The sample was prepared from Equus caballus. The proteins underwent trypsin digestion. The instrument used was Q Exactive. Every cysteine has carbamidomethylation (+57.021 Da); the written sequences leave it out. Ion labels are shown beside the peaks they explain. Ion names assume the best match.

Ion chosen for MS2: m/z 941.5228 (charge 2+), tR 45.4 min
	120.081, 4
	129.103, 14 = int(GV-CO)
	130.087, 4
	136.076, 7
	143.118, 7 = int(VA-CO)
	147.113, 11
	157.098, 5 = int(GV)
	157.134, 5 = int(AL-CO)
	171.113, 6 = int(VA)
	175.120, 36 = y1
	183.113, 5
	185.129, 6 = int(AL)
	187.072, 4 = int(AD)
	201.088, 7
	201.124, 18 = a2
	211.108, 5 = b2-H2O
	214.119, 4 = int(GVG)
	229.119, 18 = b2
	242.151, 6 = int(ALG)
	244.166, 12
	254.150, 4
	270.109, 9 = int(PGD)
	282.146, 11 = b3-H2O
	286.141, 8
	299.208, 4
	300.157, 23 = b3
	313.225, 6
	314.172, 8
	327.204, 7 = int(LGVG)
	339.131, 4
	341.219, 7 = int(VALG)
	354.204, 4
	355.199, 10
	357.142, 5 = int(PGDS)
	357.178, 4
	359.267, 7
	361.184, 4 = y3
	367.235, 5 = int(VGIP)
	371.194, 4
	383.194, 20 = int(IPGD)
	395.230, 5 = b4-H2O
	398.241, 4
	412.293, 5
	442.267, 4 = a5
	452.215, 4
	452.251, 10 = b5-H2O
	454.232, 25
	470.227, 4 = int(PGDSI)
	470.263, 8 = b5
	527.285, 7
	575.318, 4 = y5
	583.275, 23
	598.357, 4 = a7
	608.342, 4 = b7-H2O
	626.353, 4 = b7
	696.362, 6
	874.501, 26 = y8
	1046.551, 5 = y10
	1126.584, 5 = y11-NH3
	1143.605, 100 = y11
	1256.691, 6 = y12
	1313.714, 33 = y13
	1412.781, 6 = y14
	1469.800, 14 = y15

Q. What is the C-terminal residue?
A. R, that is, arginine.

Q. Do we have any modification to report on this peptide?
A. None to report.

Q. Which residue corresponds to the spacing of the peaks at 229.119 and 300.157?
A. The gap equals 71.038 and corresponds to alanine (A), which has a residue mass of 71.037.

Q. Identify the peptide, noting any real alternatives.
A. EVALGVGIPGDSIVTLADR
Confidence: high
Other possibilities: n/a

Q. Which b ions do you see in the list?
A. b2, b3, b5 and b7.

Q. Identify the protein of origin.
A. Protein AMBP (AMBP, A0A5F5PEG5), residues 167 to 185.

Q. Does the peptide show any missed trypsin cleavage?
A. No missed cleavages.